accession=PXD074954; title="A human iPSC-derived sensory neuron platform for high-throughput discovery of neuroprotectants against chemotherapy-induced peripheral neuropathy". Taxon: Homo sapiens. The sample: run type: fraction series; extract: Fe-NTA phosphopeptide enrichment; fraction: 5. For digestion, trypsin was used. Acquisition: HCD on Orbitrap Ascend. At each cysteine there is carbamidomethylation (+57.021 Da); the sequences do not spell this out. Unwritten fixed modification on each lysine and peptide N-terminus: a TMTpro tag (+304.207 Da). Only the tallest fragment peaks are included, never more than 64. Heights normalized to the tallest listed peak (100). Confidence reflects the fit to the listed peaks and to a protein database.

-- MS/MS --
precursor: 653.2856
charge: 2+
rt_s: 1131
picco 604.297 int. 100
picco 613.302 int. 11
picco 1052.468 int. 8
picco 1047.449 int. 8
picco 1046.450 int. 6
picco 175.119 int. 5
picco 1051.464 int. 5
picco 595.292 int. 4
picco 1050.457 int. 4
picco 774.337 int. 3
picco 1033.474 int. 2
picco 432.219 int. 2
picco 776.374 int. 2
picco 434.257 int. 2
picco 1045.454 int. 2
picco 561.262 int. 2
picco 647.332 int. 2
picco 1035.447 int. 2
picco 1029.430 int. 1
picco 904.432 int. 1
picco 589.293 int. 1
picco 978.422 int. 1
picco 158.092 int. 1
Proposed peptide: ES(ph)GSEQER [0.55] or ESGS(ph)EQER [0.40]
Positional isomers that this scan does not fully resolve.
Organism: Homo sapiens
Observed mass: 1304.557 Da
Peak annotations (first sequence): y1-NH3 = 158.09, y1 = 175.12, y3 = 432.22, b1 = 434.26, y4 = 561.26, parent-H3PO4++ = 604.30, b4-H3PO4 = 647.33, y7-H3PO4 = 774.34, b5-H3PO4 = 776.37, b6-H3PO4 = 904.43, b7-H3PO4 = 1033.47